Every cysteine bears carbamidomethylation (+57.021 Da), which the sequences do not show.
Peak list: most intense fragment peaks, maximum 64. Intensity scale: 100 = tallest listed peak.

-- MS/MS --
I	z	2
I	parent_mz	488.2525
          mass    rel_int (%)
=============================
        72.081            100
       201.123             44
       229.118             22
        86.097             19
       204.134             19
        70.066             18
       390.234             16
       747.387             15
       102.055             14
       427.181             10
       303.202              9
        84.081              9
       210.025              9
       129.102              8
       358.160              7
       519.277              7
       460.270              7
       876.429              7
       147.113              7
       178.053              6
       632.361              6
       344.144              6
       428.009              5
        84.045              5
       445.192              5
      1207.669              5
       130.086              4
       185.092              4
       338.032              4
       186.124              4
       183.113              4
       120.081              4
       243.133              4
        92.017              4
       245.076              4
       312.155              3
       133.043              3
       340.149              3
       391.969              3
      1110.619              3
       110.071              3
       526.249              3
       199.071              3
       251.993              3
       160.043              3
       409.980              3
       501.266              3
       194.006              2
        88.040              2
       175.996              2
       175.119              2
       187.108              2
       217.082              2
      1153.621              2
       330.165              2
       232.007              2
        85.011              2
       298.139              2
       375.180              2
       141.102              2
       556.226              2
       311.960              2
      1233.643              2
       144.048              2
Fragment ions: y1 (147.113), y2 (204.134), y3 (303.202), y4 (390.234), y5 (519.277), y6 (632.361), y7 (747.387), y8 (876.429), b2 (229.118), b3 (344.144), y1-18 (129.102), y1-17 (130.086), y2-18 (186.124), y2-17 (187.108), y5-18 (501.266), a2 (201.123), int. ES-18 (199.071), int. ES (217.082), int. LE (243.133), int. ED (245.076), int. LES-18 (312.155), int. LES (330.165), int. EDL-18 (340.149), int. EDL (358.160), int. DLES (445.192), imm. V (72.081), imm. E-18 (84.045), imm. K-17 (84.081), imm. L/I (86.097), imm. D (88.040), imm. E (102.055)
Candidates, best first:
1. VEDLESVGK | 99%
Elemental formula: C41H70N10O17
Theoretical neutral mass: 974.4920 Da
Precursor error: -1.6 ppm
Matched intensity: 74%
Cleavages seen: 8 of 8
Precursor neutral mass: 974.490 Da
Residues whose order the peaks leave open: none

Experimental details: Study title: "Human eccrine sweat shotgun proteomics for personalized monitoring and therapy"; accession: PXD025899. The sample material stems from Homo sapiens. Enzyme: trypsin. For these measurements the instrument was Q Exactive Plus. Peaks come from MaxQuant's processed lists, in which most multiply charged fragments are given as 1+.